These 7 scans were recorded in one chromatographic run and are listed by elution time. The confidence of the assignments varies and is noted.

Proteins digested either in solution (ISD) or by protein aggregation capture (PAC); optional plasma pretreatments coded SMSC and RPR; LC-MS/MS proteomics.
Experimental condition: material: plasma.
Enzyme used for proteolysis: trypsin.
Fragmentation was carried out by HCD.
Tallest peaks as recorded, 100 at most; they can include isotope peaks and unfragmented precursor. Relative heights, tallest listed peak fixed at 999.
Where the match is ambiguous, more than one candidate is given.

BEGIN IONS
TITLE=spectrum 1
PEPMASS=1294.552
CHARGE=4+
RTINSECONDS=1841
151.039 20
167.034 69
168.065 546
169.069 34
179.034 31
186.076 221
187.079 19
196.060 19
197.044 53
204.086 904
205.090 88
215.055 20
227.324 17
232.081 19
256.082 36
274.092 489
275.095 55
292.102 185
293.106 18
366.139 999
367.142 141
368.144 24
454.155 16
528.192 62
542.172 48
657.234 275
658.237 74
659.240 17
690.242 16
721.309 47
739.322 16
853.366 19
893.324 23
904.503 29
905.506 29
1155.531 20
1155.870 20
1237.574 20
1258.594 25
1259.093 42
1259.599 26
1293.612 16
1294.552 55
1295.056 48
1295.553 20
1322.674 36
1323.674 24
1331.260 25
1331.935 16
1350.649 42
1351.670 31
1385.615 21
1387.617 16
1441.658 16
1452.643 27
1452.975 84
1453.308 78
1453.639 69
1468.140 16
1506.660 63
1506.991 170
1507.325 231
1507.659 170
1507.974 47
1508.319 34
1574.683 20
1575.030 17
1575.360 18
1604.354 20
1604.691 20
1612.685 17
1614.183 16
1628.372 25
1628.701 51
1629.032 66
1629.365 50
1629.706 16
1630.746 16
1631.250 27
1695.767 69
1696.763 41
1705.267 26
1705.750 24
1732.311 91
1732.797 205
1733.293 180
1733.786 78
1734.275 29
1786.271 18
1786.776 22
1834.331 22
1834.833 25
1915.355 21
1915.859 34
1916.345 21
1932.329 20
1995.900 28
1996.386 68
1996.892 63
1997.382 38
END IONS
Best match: REQFC(cam)PPPPQIPNAQNMTTTVNYQDGEK plus an N-glycan near 1915 Da; its composition is open
How sure: 90%
Neutral mass: 5174.179 Da
Peak identities: HexHexNAc = 366.139, HexNAc = 204.086, HexNAc-2H2O = 168.065, HexNAc-H2O = 186.076, HexHexNAc isotope = 367.142, Y1^2 = 1732.311, HexNAc isotope = 205.090, Y4^2 isotope = 1996.386, Y4^2 2nd isotope = 1996.892, Hex2HexNAc = 528.192, precursor^4 = 1294.552, b5 = 721.309, b11 = 1350.649, Y4^2 3rd isotope = 1997.382, HexNAc-2H2O isotope = 169.069, Y4^2 = 1995.900, Y0^2 isotope = 1631.250, HexHexNAc 2nd isotope = 368.144, b10 = 1237.574, HexNAc-H2O isotope = 187.079, y7 = 853.366, Y0^2 = 1630.746, y6 = 739.322

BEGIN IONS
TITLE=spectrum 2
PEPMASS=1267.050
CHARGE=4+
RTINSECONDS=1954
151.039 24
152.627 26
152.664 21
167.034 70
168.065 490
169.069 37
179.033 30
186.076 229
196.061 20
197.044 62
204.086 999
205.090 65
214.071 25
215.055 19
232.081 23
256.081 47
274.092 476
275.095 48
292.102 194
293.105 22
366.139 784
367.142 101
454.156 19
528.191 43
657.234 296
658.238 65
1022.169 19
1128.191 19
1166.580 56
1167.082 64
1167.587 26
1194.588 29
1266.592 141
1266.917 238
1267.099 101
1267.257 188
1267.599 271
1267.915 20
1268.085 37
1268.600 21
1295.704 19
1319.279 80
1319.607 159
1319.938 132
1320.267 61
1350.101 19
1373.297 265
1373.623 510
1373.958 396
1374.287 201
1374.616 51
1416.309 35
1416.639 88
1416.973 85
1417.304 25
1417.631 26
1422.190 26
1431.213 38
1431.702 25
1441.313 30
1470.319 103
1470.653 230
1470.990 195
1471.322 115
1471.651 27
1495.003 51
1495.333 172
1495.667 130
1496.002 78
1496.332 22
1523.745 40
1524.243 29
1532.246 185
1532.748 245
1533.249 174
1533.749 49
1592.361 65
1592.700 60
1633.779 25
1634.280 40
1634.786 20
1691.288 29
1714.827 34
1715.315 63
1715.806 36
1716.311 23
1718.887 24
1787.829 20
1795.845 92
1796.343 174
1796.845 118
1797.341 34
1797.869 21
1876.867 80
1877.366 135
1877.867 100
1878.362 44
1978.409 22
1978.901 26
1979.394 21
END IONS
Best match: EN(HexNAc4Hex5NeuAc2)LTAPGSDSAVFFEQGTTRIGGSYKK
How sure: 90%
Neutral mass: 5064.171 Da
Peak identities: HexNAc = 204.086, HexHexNAc = 366.139, HexNAc-2H2O = 168.065, NeuAc-H2O = 274.092, HexHexNAcNeuAc = 657.234, Y1^2 isotope = 1532.748, HexNAc-H2O = 186.076, NeuAc = 292.102, Y1^2 = 1532.246, Y1^2 2nd isotope = 1533.249, Y4^2 isotope = 1796.343, Y5^2 isotope = 1877.366, Y4^2 2nd isotope = 1796.845, HexHexNAc isotope = 367.142, Y5^2 2nd isotope = 1877.867, Y4^2 = 1795.845, Y5^2 = 1876.867, HexHexNAcNeuAc isotope = 658.238, HexNAc isotope = 205.090, y22^2 isotope = 1167.082, y22^2 = 1166.580, Y1^2 3rd isotope = 1533.749, NeuAc-H2O isotope = 275.095, Y5^2 3rd isotope = 1878.362, Hex2HexNAc = 528.191, Y2^2 isotope = 1634.280, HexNAc-2H2O isotope = 169.069, Y4^2 3rd isotope = 1797.341, y22^2 2nd isotope = 1167.587, Y2^2 = 1633.779, y15 = 1718.887, NeuAc isotope = 293.105, Y2^2 2nd isotope = 1634.786, y12 = 1295.704

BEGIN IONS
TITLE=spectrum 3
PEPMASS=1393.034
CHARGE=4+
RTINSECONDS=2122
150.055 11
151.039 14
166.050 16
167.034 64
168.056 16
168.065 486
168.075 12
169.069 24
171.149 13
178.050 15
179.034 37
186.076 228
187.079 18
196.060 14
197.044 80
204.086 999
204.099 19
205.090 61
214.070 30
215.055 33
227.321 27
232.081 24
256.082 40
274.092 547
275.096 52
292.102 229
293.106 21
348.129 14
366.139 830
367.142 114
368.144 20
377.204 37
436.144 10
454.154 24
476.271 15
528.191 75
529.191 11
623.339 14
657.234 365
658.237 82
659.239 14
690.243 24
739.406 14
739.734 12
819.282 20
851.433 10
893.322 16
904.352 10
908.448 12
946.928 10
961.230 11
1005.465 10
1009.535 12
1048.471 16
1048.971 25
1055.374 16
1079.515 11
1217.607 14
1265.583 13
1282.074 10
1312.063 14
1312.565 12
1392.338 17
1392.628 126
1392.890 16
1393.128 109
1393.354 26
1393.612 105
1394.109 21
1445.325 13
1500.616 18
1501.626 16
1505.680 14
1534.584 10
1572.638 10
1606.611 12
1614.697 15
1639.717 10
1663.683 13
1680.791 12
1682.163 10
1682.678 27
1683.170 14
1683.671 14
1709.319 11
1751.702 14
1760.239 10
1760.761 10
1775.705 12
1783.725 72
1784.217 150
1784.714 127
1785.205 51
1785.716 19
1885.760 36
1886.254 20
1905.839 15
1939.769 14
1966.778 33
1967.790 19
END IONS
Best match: YFYN(HexNAc4Hex5NeuAc2)GTSMAC(cam)ETFQYGGC(cam)M(ox)GNGNNFVTEK selected as M+1
How sure: 90%
Neutral mass: 5568.107 Da (M+1 peak)
Peak identities: HexNAc = 204.086, HexHexNAc = 366.139, NeuAc-H2O = 274.092, HexNAc-2H2O = 168.065, HexHexNAcNeuAc = 657.234, NeuAc = 292.102, HexNAc-H2O = 186.076, Y1^2 isotope = 1784.217, Y1^2 2nd isotope = 1784.714, HexHexNAc isotope = 367.142, HexHexNAcNeuAc isotope = 658.237, Hex2HexNAc = 528.191, Y1^2 = 1783.725, HexNAc isotope = 205.090, NeuAc-H2O isotope = 275.096, Y1^2 3rd isotope = 1785.205, y3 = 377.204, b14-H2O = 1682.678, HexNAc-2H2O isotope = 169.069, NeuAc isotope = 293.106, HexHexNAc 2nd isotope = 368.144, y14 = 1500.616, HexNAc-H2O isotope = 187.079, y14 isotope = 1501.626, y4 = 476.271, HexHexNAcNeuAc 2nd isotope = 659.239, y5 = 623.339, b14-H2O isotope = 1683.671, y15 = 1663.683, y8 = 908.448, y10 = 1079.515, Hex2HexNAc isotope = 529.191, y7 = 851.433, b13 = 1572.638, Y0^2 = 1682.163, y9-NH3 = 1005.465

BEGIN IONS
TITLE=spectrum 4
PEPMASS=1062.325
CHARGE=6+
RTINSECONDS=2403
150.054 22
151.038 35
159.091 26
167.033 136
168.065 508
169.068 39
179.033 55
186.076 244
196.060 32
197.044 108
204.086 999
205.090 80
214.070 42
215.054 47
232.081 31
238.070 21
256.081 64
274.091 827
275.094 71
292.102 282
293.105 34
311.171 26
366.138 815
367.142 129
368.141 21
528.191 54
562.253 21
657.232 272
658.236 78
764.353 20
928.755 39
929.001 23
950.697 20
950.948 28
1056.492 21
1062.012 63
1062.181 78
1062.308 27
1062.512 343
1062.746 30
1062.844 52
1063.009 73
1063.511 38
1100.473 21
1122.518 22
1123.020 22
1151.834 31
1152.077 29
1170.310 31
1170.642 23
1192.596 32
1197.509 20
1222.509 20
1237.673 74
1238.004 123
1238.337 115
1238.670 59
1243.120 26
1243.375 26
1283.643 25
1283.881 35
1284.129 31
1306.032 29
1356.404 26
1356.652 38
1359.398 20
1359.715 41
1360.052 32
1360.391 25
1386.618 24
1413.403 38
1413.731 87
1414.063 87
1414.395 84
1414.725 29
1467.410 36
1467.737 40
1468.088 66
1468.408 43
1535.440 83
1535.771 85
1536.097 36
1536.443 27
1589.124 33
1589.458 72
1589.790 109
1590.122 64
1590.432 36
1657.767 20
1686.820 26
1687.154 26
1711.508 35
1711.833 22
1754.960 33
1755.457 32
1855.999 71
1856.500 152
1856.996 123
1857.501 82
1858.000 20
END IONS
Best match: no confident match
Neutral mass: 6367.906 Da

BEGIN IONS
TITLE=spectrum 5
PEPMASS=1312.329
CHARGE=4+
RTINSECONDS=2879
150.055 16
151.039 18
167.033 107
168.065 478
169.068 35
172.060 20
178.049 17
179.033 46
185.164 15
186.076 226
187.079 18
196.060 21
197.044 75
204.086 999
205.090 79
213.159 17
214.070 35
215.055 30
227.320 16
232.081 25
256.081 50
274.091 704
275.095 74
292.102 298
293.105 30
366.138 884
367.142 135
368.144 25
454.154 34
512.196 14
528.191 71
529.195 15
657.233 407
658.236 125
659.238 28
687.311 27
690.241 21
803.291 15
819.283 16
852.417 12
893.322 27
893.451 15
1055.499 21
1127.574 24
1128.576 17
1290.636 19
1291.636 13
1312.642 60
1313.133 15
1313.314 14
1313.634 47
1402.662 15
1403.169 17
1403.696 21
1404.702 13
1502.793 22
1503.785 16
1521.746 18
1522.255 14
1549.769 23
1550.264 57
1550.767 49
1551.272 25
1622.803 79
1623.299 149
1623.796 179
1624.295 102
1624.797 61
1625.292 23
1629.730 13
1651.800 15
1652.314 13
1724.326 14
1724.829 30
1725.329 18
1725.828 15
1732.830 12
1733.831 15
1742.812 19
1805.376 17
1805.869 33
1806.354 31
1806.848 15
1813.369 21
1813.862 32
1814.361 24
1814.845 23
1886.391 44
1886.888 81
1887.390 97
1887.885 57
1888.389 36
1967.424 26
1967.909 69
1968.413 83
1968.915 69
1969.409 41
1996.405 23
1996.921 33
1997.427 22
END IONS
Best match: IVLDPSGSMNIYLVLDGSDSIGASNFTGAK with an N-glycan of about 2205 Da, composition not settled
How sure: 90%
Neutral mass: 5245.287 Da
Peak identities: HexNAc = 204.086, HexHexNAc = 366.138, NeuAc-H2O = 274.091, HexNAc-2H2O = 168.065, HexHexNAcNeuAc = 657.233, NeuAc = 292.102, HexNAc-H2O = 186.076, Y1^2 2nd isotope = 1623.796, Y1^2 isotope = 1623.299, HexHexNAc isotope = 367.142, HexHexNAcNeuAc isotope = 658.236, Y1^2 3rd isotope = 1624.295, Y4^2 2nd isotope = 1887.390, Y5^2 2nd isotope = 1968.413, Y4^2 isotope = 1886.888, HexNAc isotope = 205.090, Y1^2 = 1622.803, NeuAc-H2O isotope = 275.095, Hex2HexNAc = 528.191, Y5^2 3rd isotope = 1968.915, Y5^2 isotope = 1967.909, Y4^2 3rd isotope = 1887.885, Y4^2 = 1886.391, HexNAc-2H2O isotope = 169.068, Y3^2 isotope = 1805.869, Y2^2 isotope = 1724.829, NeuAc isotope = 293.105, HexHexNAcNeuAc 2nd isotope = 659.238, Y5^2 = 1967.424, HexHexNAc 2nd isotope = 368.144, b11 = 1127.574, b14 = 1502.793, b12 = 1290.636, Y2^2 2nd isotope = 1725.329, HexNAc-H2O isotope = 187.079, b11 isotope = 1128.576, b2 = 213.159, Y3^2 = 1805.376, b14 isotope = 1503.785, Hex2HexNAc isotope = 529.195, Y2^2 3rd isotope = 1725.828, a2 = 185.164, Y2^2 = 1724.326, b12 isotope = 1291.636, y9 = 852.417

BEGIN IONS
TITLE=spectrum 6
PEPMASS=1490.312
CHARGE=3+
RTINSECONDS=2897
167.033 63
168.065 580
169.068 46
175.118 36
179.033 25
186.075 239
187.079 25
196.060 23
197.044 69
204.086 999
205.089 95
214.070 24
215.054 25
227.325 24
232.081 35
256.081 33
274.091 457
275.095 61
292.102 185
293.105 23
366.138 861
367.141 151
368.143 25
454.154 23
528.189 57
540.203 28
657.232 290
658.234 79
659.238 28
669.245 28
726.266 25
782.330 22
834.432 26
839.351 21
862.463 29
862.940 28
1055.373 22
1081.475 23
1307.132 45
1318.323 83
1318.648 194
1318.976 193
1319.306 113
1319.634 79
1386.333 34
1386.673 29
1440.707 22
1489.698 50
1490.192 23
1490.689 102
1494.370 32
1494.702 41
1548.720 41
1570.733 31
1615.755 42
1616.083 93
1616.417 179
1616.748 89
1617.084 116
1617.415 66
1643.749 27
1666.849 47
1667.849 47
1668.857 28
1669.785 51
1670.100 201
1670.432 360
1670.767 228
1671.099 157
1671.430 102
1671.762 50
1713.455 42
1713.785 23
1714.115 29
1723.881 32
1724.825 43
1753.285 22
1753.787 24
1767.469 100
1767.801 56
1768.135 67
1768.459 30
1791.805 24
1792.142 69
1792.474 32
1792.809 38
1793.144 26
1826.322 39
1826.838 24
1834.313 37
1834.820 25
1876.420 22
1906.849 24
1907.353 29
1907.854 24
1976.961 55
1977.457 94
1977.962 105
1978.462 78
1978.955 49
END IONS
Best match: MLNTSSLLEQLNEQFNWVSR, glycosylated (about 2060 Da of glycan, composition uncertain)
How sure: 90%
Neutral mass: 4467.914 Da
Peak identities: HexNAc = 204.086, HexHexNAc = 366.138, HexNAc-2H2O = 168.065, NeuAc-H2O = 274.091, HexHexNAcNeuAc = 657.232, HexNAc-H2O = 186.075, NeuAc = 292.102, HexHexNAc isotope = 367.141, HexNAc isotope = 205.089, HexHexNAcNeuAc isotope = 658.234, NeuAc-H2O isotope = 275.095, Hex2HexNAc = 528.189, HexNAc-2H2O isotope = 169.068, y1 = 175.118, HexHexNAcNeuAc 2nd isotope = 659.238, HexHexNAc 2nd isotope = 368.143, HexNAc-H2O isotope = 187.079, NeuAc isotope = 293.105

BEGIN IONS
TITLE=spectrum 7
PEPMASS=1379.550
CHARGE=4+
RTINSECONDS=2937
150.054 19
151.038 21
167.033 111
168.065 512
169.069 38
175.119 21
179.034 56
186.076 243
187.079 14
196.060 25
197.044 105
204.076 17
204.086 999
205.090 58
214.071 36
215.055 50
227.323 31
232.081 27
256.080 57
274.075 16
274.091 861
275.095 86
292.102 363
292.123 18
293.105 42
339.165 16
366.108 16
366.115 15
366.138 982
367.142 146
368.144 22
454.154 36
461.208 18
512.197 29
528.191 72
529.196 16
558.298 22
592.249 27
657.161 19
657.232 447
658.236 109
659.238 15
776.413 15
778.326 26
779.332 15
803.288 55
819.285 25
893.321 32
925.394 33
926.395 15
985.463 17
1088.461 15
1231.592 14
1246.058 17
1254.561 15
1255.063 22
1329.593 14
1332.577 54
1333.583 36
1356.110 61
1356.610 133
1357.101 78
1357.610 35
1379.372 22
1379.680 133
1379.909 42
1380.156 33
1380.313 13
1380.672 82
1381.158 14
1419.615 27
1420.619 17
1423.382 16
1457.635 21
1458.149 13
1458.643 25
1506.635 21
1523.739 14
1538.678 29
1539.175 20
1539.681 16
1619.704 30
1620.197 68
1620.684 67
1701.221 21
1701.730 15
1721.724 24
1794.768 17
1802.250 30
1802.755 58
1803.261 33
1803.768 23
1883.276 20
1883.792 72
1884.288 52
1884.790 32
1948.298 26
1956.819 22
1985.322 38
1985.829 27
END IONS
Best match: QLEEFLN(HexNAc5Hex6Fuc1NeuAc3)QSSPFYFWMNGDR
How sure: 90%
Neutral mass: 5514.171 Da
Peak identities: HexNAc = 204.086, HexHexNAc = 366.138, NeuAc-H2O = 274.091, HexNAc-2H2O = 168.065, HexHexNAcNeuAc = 657.232, NeuAc = 292.102, HexNAc-H2O = 186.076, HexHexNAc isotope = 367.142, Y1^2 isotope = 1356.610, HexHexNAcNeuAc isotope = 658.236, NeuAc-H2O isotope = 275.095, Y1^2 2nd isotope = 1357.101, Hex2HexNAc = 528.191, Y4^2 isotope = 1620.197, Y1^2 = 1356.110, HexNAc isotope = 205.090, y10 = 1332.577, NeuAc isotope = 293.105, HexNAc-2H2O isotope = 169.069, y10 isotope = 1333.583, Y1^2 3rd isotope = 1357.610, y7 = 925.394, Y4^2 = 1619.704, Y3^2 = 1538.678, HexHexNAcFuc = 512.197, y11 = 1419.615, y5 = 592.249, y6 = 778.326, Y2^2 2nd isotope = 1458.643, Y0^2 isotope = 1255.063, HexHexNAc 2nd isotope = 368.144, y12 = 1506.635, Y2^2 = 1457.635, y1 = 175.119, Y3^2 isotope = 1539.175, y4 = 461.208, y11 isotope = 1420.619, b8-NH3 = 985.463, Hex2HexNAc isotope = 529.196, Y3^2 2nd isotope = 1539.681, HexHexNAcNeuAc 2nd isotope = 659.238, Y0^2 = 1254.561, y7 isotope = 926.395, y8 = 1088.461, y6 isotope = 779.332, HexNAc-H2O isotope = 187.079, Y2^2 isotope = 1458.149